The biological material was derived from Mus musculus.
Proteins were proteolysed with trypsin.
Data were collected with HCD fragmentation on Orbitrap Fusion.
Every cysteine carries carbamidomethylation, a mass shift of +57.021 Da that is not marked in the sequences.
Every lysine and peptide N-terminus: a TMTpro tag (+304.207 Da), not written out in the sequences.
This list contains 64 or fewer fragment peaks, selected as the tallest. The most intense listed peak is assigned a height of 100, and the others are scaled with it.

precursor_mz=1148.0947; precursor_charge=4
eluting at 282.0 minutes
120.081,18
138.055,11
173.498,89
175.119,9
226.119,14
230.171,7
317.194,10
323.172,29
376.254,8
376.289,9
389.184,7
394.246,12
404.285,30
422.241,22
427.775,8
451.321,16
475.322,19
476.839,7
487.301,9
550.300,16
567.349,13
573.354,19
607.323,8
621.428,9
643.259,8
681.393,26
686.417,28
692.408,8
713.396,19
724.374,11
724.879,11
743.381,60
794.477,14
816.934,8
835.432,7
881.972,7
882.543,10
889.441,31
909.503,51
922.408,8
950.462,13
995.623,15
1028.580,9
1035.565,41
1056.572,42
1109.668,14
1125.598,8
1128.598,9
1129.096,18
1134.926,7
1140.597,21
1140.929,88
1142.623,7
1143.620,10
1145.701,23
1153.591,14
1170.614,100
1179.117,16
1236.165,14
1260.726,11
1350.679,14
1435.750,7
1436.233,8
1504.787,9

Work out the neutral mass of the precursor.
Mass (neutral) 4588.350 Da, computed as (m/z − 1.00728) × 4.

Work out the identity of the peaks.
y1 at 175.119; y3 at 317.194; y5 at 487.301; y7 at 713.396; y8 at 1145.701; y8++ at 573.354; y9 at 1260.726; y11 at 1504.787; y12++ at 816.934; y16++ at 1035.565; y18++ at 1128.598; y19++ at 1179.117; y24++ at 1435.750; y29+++ at 1140.597; b1 at 404.285; b2 at 567.349; b3 at 681.393; b4 at 794.477; b5 at 909.503; b6 at 1056.572; b7 at 1170.614; b7-NH3 at 1153.591; a1 at 376.289; a6 at 1028.580; a7 at 1142.623; internal-PQ at 226.119; internal-PPQ at 323.172; internal-PPQV at 422.241; internal-PPQVQ at 550.300; internal-PPQVQG at 607.323; F immonium at 120.081; y18++ isotope at 1129.096; a7 isotope at 1143.620

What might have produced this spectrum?
VYNLDFNPPQVQGIDDITGEPLVQQEDDKPEAVAAR, 0.99

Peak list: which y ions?
y1, y3, y5, y7, y8, y9, y11, y12, y16, y18, y19, y24 and y29.

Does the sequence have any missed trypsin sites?
No, none.

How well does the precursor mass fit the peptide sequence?
The calculated m/z comes out at 1148.0968, for an error of -1.9 ppm.